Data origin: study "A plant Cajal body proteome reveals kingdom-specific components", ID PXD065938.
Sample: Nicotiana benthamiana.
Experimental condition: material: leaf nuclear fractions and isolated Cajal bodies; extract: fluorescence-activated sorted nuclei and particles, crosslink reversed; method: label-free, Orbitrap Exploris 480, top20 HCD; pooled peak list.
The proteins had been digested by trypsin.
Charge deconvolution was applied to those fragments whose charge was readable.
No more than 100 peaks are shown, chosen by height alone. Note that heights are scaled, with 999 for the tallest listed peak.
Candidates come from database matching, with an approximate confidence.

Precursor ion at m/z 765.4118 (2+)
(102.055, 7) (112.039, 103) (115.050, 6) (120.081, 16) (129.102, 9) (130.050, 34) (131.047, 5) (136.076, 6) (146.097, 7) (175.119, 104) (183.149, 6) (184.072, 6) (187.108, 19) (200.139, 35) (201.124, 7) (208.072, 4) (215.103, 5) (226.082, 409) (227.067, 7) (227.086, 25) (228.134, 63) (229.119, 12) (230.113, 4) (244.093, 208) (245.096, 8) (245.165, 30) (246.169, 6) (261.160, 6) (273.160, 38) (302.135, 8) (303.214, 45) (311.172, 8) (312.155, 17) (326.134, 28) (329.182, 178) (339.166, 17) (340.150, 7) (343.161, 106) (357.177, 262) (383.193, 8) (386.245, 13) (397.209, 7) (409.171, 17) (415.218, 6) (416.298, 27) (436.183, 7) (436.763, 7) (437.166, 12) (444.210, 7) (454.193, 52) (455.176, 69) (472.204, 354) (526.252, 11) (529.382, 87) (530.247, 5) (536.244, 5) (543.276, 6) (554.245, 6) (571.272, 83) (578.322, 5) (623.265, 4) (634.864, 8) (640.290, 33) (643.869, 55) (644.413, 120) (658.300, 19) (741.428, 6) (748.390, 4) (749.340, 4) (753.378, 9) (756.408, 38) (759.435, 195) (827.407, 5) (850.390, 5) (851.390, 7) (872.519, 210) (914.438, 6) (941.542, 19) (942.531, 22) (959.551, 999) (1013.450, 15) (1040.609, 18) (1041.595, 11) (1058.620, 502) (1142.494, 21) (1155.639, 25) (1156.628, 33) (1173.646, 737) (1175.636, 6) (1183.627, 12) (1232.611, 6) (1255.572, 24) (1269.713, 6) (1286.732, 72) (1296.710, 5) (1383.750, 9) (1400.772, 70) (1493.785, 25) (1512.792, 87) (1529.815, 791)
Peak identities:
y1	175.12
y2	303.21
y3	416.30
y4	529.38
y5	644.41
y6	759.44
y7	872.52
y7 2+	436.76
y8	959.55
y9	1058.62
y10	1173.65
y11	1286.73
y11 2+	643.87
y12	1400.77
b1	130.05
b2	244.09
b3	357.18
b4	472.20
b5	571.27
b6	658.30
y6-H2O	741.43
y8-H2O	941.54
y8-NH3	942.53
y9-H2O	1040.61
y9-NH3	1041.60
y10-H2O	1155.64
y10-NH3	1156.63
y10-H2O 2+	578.32
y11-NH3	1269.71
y11-H2O 2+	634.86
y12-NH3	1383.75
b2-H2O	226.08
b2-NH3	227.07
b3-H2O	339.17
b3-NH3	340.15
b4-H2O	454.19
b4-NH3	455.18
b5-NH3	554.25
b6-H2O	640.29
b7-H2O	753.38
a1	102.06
a3	329.18
a4	444.21
a5	543.28
parent-H2O 2+	756.41
parent	1529.82
internal VS	187.11
internal NL-CO	200.14
internal SL	201.12
internal DV	215.10
internal NL	228.13
internal LD	229.12
internal DVS	302.14
internal NLD	343.16
internal LDVS	415.22
b2-H2O isotope	227.09
b2 isotope	245.10
Proposed peptide: (ac)-SNLDVSLDDLIKR - near certain, 99%
Bond coverage: 12 of 12; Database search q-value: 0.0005; Neutral mass: 1528.809 Da